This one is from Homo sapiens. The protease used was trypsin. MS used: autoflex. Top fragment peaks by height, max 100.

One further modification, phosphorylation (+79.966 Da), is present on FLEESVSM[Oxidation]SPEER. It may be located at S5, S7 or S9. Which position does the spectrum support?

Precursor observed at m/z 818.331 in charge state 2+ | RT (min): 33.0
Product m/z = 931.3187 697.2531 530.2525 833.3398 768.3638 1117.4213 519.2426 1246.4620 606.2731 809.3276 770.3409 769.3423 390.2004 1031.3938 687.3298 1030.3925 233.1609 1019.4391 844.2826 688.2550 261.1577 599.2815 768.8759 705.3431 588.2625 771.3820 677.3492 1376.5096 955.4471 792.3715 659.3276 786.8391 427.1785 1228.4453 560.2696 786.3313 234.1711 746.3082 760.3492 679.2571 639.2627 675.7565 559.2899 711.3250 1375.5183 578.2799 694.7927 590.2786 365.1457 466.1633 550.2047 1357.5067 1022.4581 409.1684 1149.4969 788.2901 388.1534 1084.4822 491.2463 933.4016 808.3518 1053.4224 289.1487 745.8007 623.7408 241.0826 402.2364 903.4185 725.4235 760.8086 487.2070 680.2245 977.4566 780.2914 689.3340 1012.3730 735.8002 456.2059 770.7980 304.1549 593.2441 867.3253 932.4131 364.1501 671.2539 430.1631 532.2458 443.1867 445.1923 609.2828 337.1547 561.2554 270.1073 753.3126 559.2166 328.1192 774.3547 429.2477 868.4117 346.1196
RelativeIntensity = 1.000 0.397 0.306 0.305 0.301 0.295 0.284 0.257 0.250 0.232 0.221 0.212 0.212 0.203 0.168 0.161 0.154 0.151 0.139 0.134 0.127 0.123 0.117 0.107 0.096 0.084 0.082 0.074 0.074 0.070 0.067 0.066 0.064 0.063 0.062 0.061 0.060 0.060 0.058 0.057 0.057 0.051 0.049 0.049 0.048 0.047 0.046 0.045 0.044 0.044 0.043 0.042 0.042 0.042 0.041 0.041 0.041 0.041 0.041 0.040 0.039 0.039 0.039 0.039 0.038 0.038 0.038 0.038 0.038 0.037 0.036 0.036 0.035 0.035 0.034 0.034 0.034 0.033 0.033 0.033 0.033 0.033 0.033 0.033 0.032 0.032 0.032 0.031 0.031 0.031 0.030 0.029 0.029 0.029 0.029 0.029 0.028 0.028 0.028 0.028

Result: site S9, FLEESVSM[Oxidation]S[Phospho]PEER. Judged by y5 at 697.2531, b7 at 792.3715 and y6 at 844.2826, the fit is to S9 and not to S7. The ion evidence from b5 at 606.2731, y5 at 697.2531 and y7 at 931.3187 matches a modified S9 and not a modification on S5.

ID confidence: 99%
Peak identities: a2 233.1609; b2 261.1577; b3 390.2004; int(EESV) 445.1923; y7(2+) 466.1633; a4 491.2463; b4 519.2426; y4 530.2525; y9-H2O(2+) 550.2047; y9(2+) 559.2166; a5 578.2799; b5-H2O 588.2625; y5-H3PO4 599.2815; b5 606.2731; y10(2+) 623.7408; y11-H3PO4(2+) 639.2627; a6 677.3492; y5-NH3 680.2245; b6-H2O 687.3298; y11(2+) 688.2550; y5 697.2531; b6 705.3431; y12-H2O(2+) 735.8002; y6-H3PO4 746.3082; p-H3PO4(2+) 769.3423; b7-H2O 774.3547; y6-CH4SO 780.2914; p-CH4SO(2+) 786.3313; p-CH4SO(2+) iso1 786.8391; b7 792.3715; p-H2O(2+) 809.3276; y7-H3PO4 833.3398; y6 844.2826; y7-CH4SO 867.3253; y7 931.3187; y8-H3PO4 932.4131; y8-H2O 1012.3730; y9-H3PO4 1019.4391; y8 1030.3925; y8 iso1 1031.3938; y9-CH4SO 1053.4224; y9 1117.4213; y10-H2O 1228.4453; y10 1246.4620; y11-H2O 1357.5067; y11 1375.5183